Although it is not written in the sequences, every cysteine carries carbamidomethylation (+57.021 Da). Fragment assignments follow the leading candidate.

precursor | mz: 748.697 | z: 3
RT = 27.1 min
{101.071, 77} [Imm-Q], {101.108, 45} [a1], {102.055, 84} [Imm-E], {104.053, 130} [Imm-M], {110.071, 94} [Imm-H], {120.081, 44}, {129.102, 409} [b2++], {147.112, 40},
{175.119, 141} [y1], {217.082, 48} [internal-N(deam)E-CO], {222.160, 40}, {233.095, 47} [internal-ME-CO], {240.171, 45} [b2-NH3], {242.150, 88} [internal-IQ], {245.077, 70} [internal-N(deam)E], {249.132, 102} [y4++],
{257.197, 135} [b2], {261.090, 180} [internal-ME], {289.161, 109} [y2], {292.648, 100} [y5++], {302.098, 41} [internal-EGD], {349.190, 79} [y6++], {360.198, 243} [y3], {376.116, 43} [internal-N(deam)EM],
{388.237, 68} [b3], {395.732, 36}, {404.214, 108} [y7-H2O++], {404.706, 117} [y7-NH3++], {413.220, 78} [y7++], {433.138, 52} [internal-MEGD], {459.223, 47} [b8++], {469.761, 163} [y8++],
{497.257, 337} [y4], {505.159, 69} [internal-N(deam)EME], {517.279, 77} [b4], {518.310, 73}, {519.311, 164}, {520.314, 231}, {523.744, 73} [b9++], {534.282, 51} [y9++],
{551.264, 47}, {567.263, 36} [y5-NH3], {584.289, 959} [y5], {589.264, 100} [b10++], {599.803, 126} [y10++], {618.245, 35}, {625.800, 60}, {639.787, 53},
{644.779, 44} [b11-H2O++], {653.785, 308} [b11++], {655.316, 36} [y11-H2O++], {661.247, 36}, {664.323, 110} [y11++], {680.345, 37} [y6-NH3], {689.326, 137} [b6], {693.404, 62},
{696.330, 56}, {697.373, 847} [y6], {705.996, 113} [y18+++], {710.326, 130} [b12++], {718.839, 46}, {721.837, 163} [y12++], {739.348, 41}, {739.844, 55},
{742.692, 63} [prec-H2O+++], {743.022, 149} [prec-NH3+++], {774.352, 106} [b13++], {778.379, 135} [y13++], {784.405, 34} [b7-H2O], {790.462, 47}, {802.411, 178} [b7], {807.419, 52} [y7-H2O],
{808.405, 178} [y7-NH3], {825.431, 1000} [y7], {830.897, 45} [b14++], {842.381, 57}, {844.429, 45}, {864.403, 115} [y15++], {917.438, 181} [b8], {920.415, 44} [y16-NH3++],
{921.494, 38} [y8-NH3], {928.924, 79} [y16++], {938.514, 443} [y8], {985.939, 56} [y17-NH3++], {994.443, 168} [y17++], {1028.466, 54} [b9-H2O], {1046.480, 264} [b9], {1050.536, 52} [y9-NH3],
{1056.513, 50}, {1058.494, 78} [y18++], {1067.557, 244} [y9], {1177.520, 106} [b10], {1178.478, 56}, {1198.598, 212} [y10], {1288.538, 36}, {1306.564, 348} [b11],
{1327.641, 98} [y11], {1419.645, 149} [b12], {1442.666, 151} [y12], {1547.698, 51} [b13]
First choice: KKMEGDLN(deam)EMEIQLSHANR
Conf.: 99%
Mods: deamidation on N8; Elemental formula: C92H154N28O33S2; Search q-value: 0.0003; Neutral mass: 2243.069 Da; Stretches of unproven order: G5-D6

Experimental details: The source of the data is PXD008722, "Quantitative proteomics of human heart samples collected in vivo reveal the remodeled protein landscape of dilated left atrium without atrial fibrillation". Organism of origin: Homo sapiens. Experimental condition: material: right atrium biopsy; clinical group: mitral valve regurgitation; fraction: 9. Digestion enzyme: trypsin. Instrument = Q Exactive; fragmentation = HCD.